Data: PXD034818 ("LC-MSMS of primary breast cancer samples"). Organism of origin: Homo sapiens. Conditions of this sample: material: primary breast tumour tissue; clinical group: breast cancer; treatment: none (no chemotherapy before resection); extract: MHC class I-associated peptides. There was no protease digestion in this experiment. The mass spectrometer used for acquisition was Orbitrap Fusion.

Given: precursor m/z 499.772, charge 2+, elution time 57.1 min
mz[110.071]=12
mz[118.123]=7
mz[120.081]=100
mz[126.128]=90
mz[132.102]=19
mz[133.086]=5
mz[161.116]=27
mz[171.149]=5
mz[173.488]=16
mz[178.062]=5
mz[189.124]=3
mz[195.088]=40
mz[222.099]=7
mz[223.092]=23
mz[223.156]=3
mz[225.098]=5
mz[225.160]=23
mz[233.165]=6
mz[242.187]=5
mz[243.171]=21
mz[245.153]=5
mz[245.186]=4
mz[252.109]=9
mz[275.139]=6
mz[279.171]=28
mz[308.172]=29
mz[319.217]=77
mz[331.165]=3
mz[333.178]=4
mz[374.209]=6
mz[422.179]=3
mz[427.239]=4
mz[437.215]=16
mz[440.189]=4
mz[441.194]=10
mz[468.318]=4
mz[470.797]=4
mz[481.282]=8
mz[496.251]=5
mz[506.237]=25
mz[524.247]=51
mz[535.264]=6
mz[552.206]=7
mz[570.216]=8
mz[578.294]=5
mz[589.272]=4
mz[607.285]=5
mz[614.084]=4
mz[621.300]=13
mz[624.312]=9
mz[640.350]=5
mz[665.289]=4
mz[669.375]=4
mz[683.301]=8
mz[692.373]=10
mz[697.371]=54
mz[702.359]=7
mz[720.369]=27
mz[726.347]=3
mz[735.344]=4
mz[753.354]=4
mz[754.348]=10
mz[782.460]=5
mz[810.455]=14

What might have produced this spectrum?
GHIESPVFI (confidence 99%)

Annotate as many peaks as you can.
120.081 → F immonium
524.247 → b(5)
195.088 → b(2)
308.172 → b(3)
279.171 → y(2)
720.369 → b(7)
506.237 → b(5)-18
132.102 → y(1)
437.215 → b(4)
621.300 → b(6)
110.071 → H immonium
692.373 → a(7)
702.359 → b(7)-18
496.251 → a(5)

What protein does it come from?
Nuclear factor erythroid 2-related factor 2 (NFE2L2, Q16236), residues 149 to 157.

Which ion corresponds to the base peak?
The m/z 120.081 peak is F immonium, meaning the immonium ion of phenylalanine.

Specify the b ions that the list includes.
b2, b3, b4, b5, b6 and b7.